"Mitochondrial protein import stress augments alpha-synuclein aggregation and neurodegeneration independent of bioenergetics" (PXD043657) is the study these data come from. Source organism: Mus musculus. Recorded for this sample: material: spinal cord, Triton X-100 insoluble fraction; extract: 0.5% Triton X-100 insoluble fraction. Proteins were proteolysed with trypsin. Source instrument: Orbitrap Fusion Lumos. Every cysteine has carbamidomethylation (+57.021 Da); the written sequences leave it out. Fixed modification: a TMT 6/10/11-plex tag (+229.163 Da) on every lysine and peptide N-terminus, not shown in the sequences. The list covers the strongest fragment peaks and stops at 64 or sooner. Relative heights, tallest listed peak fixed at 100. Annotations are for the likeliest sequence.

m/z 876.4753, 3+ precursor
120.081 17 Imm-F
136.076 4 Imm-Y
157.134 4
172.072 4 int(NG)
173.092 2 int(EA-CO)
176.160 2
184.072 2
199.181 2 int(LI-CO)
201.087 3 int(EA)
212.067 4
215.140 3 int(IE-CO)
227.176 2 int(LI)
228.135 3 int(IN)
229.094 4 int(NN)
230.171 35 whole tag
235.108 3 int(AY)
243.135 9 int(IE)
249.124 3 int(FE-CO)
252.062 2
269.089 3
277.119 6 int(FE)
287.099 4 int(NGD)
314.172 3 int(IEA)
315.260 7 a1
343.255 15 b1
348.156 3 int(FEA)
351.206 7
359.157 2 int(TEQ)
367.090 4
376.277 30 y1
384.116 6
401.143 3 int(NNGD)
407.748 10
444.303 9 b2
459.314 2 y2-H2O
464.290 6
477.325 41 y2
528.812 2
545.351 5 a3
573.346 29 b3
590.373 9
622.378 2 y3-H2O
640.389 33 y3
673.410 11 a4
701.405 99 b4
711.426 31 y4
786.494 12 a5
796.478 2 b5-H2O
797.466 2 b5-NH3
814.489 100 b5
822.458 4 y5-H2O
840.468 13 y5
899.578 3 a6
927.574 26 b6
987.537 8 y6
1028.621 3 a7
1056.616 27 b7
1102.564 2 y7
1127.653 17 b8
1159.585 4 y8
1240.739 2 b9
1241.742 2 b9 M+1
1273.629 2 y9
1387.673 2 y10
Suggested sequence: ITEQLIEAINNGDFEAYTK
Confidence: 99%
Competing matches: none found
Theoretical neutral mass: 2626.3896 Da; Explained intensity: 92%; From protein: Calcium/calmodulin-dependent protein kinase type II subunit gamma (Camk2g, Q923T9); Location: 404-422; Organism: Mus musculus; Residues the ladder does not order: none